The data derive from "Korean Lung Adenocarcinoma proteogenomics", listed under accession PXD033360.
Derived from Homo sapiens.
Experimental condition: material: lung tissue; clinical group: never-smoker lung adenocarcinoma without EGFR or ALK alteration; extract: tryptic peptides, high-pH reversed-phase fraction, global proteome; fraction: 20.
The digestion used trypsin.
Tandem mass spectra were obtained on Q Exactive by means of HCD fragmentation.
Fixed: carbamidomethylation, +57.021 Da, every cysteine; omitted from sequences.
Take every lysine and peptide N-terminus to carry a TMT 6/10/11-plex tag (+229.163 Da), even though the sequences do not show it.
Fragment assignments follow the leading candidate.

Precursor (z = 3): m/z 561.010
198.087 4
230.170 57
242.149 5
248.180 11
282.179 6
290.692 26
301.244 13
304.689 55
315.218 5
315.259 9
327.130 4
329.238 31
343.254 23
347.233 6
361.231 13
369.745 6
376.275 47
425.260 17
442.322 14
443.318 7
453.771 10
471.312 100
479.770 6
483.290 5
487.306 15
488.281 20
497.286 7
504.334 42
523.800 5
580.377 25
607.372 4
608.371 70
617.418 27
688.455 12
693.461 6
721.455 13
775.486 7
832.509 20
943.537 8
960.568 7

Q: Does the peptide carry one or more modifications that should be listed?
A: No, there is none to report.

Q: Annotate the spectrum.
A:
y1 +K 376.275
y2 +Q 504.334
y3 +L 617.418
y4 +A 688.455
y5 +S 775.486
y6 +G 832.509
y7 +Q 960.568
b1 +L 343.254
b2 +Q 471.312
b3 +H 608.371
b3(2+) 304.689
b4 +L 721.455
b4(2+) 361.231
b5(2+) +Q 425.260
b6(2+) +G 453.771
b7(2+) +S 497.286
y2-NH3 487.306
y7-NH3 943.537
b7-H2O(2+) 488.281
b8-H2O(2+) 523.800
a1 315.259
a2 443.318
a3 580.377
a4 693.461
internal LQ 242.149
intact tag 230.170

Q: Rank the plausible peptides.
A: LQHLQGSALQK (very strong)

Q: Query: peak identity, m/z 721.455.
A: m/z 721.455 is due to b4, that is, the first 4 residues (LQHL), charge 1+.